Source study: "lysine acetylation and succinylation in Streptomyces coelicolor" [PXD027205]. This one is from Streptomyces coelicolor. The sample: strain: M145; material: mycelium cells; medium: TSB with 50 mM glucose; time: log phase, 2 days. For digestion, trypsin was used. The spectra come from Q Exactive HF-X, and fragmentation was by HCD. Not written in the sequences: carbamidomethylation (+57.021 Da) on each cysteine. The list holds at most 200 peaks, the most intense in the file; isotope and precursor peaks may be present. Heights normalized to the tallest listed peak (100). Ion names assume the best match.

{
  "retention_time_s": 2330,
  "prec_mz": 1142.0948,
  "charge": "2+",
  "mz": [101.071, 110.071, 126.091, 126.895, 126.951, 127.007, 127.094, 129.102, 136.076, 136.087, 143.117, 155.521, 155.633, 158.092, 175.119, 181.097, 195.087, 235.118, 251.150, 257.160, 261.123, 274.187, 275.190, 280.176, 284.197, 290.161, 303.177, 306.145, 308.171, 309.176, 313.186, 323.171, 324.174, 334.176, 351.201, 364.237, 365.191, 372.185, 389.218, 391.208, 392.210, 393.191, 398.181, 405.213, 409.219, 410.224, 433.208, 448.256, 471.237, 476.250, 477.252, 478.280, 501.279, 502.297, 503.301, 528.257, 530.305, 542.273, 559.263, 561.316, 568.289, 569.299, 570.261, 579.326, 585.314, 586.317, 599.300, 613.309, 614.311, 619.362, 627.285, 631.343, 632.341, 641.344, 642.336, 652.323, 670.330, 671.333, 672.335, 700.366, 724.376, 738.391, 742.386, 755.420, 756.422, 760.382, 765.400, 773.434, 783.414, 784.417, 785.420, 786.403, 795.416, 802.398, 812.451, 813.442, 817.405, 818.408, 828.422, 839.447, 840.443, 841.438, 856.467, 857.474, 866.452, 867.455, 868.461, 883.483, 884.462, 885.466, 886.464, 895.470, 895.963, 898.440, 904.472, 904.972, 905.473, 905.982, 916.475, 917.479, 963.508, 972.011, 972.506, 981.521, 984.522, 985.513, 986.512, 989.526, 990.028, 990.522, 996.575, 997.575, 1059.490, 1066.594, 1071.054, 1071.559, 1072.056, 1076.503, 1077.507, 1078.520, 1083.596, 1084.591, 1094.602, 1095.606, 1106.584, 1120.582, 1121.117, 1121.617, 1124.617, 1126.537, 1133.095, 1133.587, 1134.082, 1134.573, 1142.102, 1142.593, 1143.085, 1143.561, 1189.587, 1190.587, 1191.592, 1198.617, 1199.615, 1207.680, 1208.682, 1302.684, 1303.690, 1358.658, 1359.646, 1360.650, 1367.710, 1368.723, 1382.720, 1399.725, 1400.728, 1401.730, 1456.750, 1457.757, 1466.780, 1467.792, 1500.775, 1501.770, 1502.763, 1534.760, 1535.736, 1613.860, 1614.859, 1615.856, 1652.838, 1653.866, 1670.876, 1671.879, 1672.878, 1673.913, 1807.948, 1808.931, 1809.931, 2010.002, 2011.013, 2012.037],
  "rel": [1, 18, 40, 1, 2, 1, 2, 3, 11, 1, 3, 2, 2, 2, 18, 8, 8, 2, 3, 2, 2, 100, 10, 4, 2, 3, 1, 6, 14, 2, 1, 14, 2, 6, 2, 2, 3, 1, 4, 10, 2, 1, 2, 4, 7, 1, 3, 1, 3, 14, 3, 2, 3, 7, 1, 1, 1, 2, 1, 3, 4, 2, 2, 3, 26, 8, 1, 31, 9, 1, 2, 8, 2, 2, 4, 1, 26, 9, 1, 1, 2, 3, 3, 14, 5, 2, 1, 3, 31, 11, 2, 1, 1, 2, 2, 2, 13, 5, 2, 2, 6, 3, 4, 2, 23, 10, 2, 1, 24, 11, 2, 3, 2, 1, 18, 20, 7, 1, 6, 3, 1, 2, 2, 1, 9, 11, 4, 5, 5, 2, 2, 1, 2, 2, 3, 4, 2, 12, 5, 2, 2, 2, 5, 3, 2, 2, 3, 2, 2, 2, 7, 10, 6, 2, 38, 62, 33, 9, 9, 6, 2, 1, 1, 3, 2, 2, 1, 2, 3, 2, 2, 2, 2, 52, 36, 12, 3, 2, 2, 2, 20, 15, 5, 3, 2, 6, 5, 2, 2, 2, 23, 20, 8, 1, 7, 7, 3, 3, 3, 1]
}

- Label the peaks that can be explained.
  y1 +R = 175.119, y2 +V = 274.187, y3 +D = 389.218, y4 +L = 502.297, y5 +E = 631.343, y6 +E = 760.382, y7 +G = 817.405, y8 +V = 916.475, y9 +C = 1076.503, y10 +L = 1189.587, y11 +I = 1302.684, y12 +P = 1399.725, y12++ = 700.366, y13 +T = 1500.775, y14 +L = 1613.860, y15 +G = 1670.876, y16 +H = 1807.948, y16++ = 904.472, y17++ +K[+42.0106] = 989.526, y18++ +Y = 1071.054, y19++ +A = 1106.584, b3 +AAY = 306.145, b4 +K[+42.0106] = 476.250, b5 +H = 613.309, b6 +G = 670.330, b7 +L = 783.414, b8 +T = 884.462, b9 +P = 981.521, b10 +I = 1094.602, b11 +L = 1207.680, b12 +C = 1367.710, b13 +V = 1466.780, b15 +GE = 1652.838, b18 +ELD = 2010.002, y1-NH3 = 158.092, y2-NH3 = 257.160, y3-NH3 = 372.185, y15-NH3 = 1653.866, y16-H2O++ = 895.470, b6-H2O = 652.323, b7-H2O = 765.400, b8-H2O = 866.452, b9-H2O = 963.508, a4 = 448.256, a5 = 585.314, a6 = 642.336, a7 = 755.420, a8 = 856.467, p-H2O++ = 1133.095, int HG = 195.087, int K[+42.0106]H-CO = 280.176, int K[+42.0106]H = 308.171, int YK[+42.0106] = 334.176, int K[+42.0106]HG = 365.191, int AYK[+42.0106] = 405.213, int HGLT = 409.219, int YK[+42.0106]H = 471.237, int K[+42.0106]HGL = 478.280, int YK[+42.0106]HG = 528.257, int AYK[+42.0106]H = 542.273, imm(H) = 110.071, imm(K(ac)-NH3) = 126.091, imm(Y) = 136.076, imm(K(ac)) = 143.117, y2 iso1 = 275.190, int K[+42.0106]H iso1 = 309.176, int HGLT iso1 = 410.224, b4 iso1 = 477.252, y4 iso1 = 503.301, a5 iso1 = 586.317, b5 iso1 = 614.311, y5 iso1 = 632.341, b6 iso1 = 671.333, b6 iso2 = 672.335, a7 iso1 = 756.422, b7 iso1 = 784.417, b7 iso2 = 785.420, y7 iso1 = 818.408, a8 iso1 = 857.474, b8-H2O iso1 = 867.455, b8-H2O iso2 = 868.461, b8 iso1 = 885.466, b8 iso2 = 886.464, y16++ iso1 = 904.972, y16++ iso2 = 905.473, y16++ iso3 = 905.982, y8 iso1 = 917.479, y17++ iso1 = 990.028, y17++ iso2 = 990.522, y18++ iso1 = 1071.559, y18++ iso2 = 1072.056, y9 iso1 = 1077.507, b10 iso1 = 1095.606, p-H2O++ iso1 = 1133.587, p-H2O++ iso2 = 1134.082, y10 iso1 = 1190.587, y10 iso2 = 1191.592, b11 iso1 = 1208.682, y11 iso1 = 1303.690, b12 iso1 = 1368.723, y12 iso1 = 1400.728, y12 iso2 = 1401.730, b13 iso1 = 1467.792, y13 iso1 = 1501.770, y13 iso2 = 1502.763, y14 iso1 = 1614.859, y14 iso2 = 1615.856, y15 iso1 = 1671.879, y15 iso2 = 1672.878, b18 iso1 = 2011.013

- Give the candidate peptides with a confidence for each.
  AAYK[+42.0106]HGLTPILCVGEELDVR [99%]